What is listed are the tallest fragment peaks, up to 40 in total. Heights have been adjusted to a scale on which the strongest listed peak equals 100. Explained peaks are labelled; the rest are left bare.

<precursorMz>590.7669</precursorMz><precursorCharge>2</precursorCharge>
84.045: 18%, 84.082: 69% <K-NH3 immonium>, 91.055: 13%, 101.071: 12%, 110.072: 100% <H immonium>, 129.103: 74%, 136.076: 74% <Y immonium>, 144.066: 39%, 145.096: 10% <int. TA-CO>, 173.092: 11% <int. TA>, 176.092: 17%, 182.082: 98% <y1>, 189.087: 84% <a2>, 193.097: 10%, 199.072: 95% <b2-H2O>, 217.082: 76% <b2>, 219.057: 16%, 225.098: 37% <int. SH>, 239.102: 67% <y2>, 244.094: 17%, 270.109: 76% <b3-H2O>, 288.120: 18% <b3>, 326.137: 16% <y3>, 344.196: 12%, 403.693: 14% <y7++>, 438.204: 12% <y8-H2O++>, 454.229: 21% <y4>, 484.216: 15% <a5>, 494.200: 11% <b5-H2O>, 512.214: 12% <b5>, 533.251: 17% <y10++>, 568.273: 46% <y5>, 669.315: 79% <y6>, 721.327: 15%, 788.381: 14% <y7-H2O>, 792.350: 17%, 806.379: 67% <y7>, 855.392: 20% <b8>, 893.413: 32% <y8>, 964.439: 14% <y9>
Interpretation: DTASHTNKSGY
Certainty: near certain
Modified residues: none
Elemental formula: C48H73N15O20
Calculated mass: 1179.5156 Da
Share of listed intensity explained: 82%
Cleavages seen: 10 of 10
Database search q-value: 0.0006
Protein match: Sortilin (SORT1, Q99523)
Residues: 811-821
Species: Homo sapiens
Precursor neutral mass: 1179.519 Da
Stretches of unproven order: none

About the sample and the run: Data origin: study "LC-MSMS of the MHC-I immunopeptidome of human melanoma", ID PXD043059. The origin of the sample is Homo sapiens. Sample conditions: extract: MHC class I immunoprecipitated peptides. These peptides were analyzed without prior protease digestion. Tandem mass spectra were obtained on orbitrap.